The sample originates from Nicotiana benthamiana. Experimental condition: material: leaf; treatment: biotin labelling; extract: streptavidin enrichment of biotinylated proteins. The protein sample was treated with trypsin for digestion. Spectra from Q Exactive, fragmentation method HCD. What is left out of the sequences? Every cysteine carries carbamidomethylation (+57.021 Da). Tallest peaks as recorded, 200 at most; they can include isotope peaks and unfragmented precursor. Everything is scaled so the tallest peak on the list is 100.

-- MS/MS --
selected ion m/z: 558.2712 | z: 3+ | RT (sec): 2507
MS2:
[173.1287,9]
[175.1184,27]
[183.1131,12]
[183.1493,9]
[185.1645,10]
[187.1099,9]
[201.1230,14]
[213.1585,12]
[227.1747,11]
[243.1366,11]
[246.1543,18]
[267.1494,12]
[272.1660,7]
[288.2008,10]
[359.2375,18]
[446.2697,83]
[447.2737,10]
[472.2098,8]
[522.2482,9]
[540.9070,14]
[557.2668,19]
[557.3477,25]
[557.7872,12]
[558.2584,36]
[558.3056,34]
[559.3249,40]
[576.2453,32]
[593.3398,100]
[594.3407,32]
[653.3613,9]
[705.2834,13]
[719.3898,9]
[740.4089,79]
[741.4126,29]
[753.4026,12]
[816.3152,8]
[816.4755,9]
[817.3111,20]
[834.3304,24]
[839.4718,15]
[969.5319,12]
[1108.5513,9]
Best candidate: TNM[Oxidation]NVEEVFFSIAR - firm, 99%
Elemental formula: C73H113N19O24S; Precursor error: -0.5 ppm; Intensity explained: 61%; Cleavages seen: 9 of 13; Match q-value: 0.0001; Neutral mass: 1671.792 Da; Order not fixed by the main ion series: T1-V5
Labelled peaks: y1 = 175.1184, y2 = 246.1543, y3 = 359.2375, y4 = 446.2697, y5 = 593.3398, y6 = 740.4089, y7 = 839.4718, b5 = 576.2453, b6 = 705.2834, b7 = 834.3304, b7-H2O = 816.3152, b7-NH3 = 817.3111, internal SI-CO = 173.1287, internal SI-H2O = 183.1131, internal SI = 201.1230, y4 iso1 = 447.2737, y5 iso1 = 594.3407, y6 iso1 = 741.4126